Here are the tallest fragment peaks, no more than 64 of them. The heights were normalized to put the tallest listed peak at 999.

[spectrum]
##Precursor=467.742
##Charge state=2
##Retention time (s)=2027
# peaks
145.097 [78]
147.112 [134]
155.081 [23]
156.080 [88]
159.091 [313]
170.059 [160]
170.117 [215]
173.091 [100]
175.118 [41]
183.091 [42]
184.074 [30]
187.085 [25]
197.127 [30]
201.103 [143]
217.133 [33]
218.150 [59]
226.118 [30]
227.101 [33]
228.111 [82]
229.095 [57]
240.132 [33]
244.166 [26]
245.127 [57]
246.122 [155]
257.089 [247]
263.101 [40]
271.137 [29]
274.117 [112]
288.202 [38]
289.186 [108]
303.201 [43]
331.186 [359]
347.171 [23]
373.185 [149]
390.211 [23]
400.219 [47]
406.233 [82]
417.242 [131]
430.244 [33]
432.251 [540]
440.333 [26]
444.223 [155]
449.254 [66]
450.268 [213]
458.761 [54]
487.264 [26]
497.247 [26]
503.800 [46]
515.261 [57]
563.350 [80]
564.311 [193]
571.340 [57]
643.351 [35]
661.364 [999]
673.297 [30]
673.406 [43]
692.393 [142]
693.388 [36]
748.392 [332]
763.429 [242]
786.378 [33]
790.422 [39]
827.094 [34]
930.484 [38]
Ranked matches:
- WSPFQAAK (prob. 99%)
Mods: none
Chemical formula: C45H63N11O11
Precursor neutral mass: 933.469 Da
Stretches of unproven order: none
Annotated peaks:
147.11: y1
159.09: W immonium
217.13: internal PF-CO
218.15: y2
245.13: internal PF
246.12: a2
271.14: internal QAA
274.12: b2
289.19: y3
331.19: y6++
347.17: internal FQA
373.19: internal PFQ
400.22: y4-NH3
417.24: y4
444.22: internal PFQA
515.26: internal PFQAA
564.31: y5
661.36: y6
748.39: y7

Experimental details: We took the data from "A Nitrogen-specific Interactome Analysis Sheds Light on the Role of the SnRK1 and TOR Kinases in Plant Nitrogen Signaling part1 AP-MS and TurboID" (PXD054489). Biological source: Arabidopsis thaliana. Recorded for this sample: strain: PSB-D cell culture; material: cell suspension culture cells. enzyme=trypsin. The instrument was Q Exactive.